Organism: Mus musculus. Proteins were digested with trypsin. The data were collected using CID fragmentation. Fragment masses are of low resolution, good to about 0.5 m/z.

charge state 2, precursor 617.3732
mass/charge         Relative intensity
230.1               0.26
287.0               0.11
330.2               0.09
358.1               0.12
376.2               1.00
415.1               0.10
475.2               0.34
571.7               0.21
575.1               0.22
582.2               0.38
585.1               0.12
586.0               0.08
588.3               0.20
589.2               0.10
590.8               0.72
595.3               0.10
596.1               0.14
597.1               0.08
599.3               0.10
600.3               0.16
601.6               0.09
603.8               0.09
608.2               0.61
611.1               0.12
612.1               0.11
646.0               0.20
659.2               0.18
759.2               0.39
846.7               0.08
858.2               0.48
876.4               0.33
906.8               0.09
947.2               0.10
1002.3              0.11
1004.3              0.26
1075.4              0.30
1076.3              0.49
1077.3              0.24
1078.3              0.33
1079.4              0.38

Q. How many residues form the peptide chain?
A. Residues: 8.

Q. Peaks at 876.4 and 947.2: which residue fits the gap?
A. The gap comes to 70.8. The residue that fits is alanine (A), residue mass 71.0.

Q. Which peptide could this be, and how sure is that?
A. (tmt)-GAGC(cam)ALVK(tmt)
Posterior probability: 99%

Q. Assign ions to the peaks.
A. y1 = 376.2, y2 = 475.2, y3 = 588.3, y4 = 659.2, y6 = 876.4, y7 = 947.2, b1 = 287.0, b3 = 415.1, b4 = 575.1, b5 = 646.0, b6 = 759.2, b7 = 858.2, a2 or y4(2+) = 330.2, b2 or y1-18 = 358.1, parent-18(2+) = 608.2, y3 isotope = 589.2

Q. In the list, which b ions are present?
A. b1, b3, b4, b5, b6 and b7.

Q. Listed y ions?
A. y1, y2, y3, y4, y6 and y7.